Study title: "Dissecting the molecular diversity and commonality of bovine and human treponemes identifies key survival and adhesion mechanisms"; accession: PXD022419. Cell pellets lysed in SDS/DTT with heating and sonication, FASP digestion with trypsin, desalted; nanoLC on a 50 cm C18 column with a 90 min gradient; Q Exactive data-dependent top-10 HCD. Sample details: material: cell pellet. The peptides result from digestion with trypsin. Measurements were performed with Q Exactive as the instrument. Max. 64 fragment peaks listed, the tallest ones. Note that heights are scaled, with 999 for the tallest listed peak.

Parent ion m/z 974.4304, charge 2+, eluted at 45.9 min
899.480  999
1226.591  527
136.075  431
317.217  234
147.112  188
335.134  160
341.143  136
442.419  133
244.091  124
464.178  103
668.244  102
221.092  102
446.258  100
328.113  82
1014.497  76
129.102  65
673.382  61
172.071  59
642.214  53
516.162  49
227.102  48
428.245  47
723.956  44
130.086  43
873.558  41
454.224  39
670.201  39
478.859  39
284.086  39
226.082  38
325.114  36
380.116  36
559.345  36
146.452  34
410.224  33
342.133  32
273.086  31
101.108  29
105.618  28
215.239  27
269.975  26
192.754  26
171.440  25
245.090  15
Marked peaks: 147.112 = y1 +K, 317.217 = y3 +GL, 446.258 = y4 +E, 559.345 = y5 +I, 673.382 = y6 +N, 899.480 = y8 +PE, 1014.497 = y9 +D, 1226.591 = y11 +PD, 221.092 = b2 +YG, 335.134 = b3 +N, 464.178 = b4 +E, 129.102 = y1-H2O, 130.086 = y1-NH3, 428.245 = y4-H2O, 172.071 = int. GN, 226.082 = int. NE-H2O, 227.102 = int. PE, 244.091 = int. NE, 328.113 = int. PDD, 341.143 = int. PEN, 101.108 = imm(K), 136.075 = imm(Y)
Plausible peptides:
  YGNENGSPDDPENIEGLK (very strong)
Theoretical neutral mass: 1946.8494 Da | Precursor mass error: -1.6 ppm | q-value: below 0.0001 | Observed mass: 1946.846 Da | Order taken from the database: Y1-G2, N5-S7, P8-D9, P11-E12, G16-L17